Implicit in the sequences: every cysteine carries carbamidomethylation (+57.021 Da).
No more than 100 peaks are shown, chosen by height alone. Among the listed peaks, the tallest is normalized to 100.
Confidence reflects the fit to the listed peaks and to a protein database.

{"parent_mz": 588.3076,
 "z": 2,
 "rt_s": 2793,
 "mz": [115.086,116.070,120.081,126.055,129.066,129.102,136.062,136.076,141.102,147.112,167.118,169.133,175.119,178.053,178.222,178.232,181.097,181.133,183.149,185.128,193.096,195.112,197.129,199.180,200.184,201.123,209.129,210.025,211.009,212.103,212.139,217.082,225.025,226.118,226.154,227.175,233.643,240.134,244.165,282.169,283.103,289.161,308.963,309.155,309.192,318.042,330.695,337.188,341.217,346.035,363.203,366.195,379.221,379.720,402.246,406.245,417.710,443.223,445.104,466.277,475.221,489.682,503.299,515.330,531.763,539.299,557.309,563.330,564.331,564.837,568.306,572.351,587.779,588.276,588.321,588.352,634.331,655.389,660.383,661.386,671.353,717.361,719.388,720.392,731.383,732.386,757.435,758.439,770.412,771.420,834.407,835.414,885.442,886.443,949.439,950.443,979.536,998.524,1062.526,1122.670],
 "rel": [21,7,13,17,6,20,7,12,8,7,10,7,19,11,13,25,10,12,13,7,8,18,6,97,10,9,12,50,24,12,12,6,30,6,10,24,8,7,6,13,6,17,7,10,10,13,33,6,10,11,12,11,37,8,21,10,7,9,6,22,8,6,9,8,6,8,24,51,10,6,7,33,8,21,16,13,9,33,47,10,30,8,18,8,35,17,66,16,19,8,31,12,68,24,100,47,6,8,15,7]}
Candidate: LLDDM[+15.9949]GLINR (confidence 99%)
Elemental formula: C49H86N14O17S
Calculated mass: 1174.6016 Da
Error: -0.8 ppm
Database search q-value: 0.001
Peak annotations: 175.12 is y1 | 199.18 is a2 | 200.18 is a2 isotope | 227.18 is b2 | 289.16 is y2 | 341.22 is int. LIN | 402.25 is y3 | 417.71 is y7^2 | 443.22 is y8-CH4SO^2 | 475.22 is y8^2 | 515.33 is y4 | 531.76 is y9^2 | 572.35 is y5 | 655.39 is y6-CH4SO | 719.39 is y6 | 720.39 is y6 isotope | 770.41 is y7-CH4SO | 771.42 is y7-CH4SO isotope | 834.41 is y7 | 835.41 is y7 isotope | 885.44 is y8-CH4SO | 886.44 is y8-CH4SO isotope | 949.44 is y8 | 950.44 is y8 isotope | 998.52 is y9-CH4SO | 1062.53 is y9

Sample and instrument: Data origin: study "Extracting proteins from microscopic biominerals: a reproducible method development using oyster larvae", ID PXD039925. Sample organism: Magallana hongkongensis. Recorded for this sample: material: larval shell; time: larva. Digestion protease: trypsin. Fragmentation was carried out by HCD, with Orbitrap Fusion Lumos as the instrument.